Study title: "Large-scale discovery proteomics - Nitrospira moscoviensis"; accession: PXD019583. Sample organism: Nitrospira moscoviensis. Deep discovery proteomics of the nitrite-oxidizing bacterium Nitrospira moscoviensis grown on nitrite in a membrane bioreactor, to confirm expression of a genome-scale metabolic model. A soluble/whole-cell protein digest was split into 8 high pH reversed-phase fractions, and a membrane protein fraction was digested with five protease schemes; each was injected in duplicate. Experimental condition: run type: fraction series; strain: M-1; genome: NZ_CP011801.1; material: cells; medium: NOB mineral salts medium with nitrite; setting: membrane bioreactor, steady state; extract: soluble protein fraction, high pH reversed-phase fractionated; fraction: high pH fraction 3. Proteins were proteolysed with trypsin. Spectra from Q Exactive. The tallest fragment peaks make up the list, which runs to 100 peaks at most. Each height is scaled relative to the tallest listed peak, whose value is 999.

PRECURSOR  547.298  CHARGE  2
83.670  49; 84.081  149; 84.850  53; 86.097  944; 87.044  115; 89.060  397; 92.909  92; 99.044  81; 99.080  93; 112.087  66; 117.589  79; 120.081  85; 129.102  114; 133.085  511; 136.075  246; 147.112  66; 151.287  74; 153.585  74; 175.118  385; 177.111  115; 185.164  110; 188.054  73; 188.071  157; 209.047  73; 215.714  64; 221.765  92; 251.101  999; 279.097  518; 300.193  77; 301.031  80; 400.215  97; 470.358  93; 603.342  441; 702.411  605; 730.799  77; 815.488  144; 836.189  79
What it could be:
  DYIVSVLER (confidence 0.98)
PTMs: none
Calculated mass: 1092.5815 Da
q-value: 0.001
Organism: Nitrospira moscoviensis
Observed mass: 1092.581 Da
What each peak is: 86.10 -> imm(L/I); 112.09 -> imm(R-17); 136.08 -> imm(Y); 175.12 -> y1; 251.10 -> a2; 279.10 -> b2; 400.22 -> y3-17; 603.34 -> y5; 702.41 -> y6; 815.49 -> y7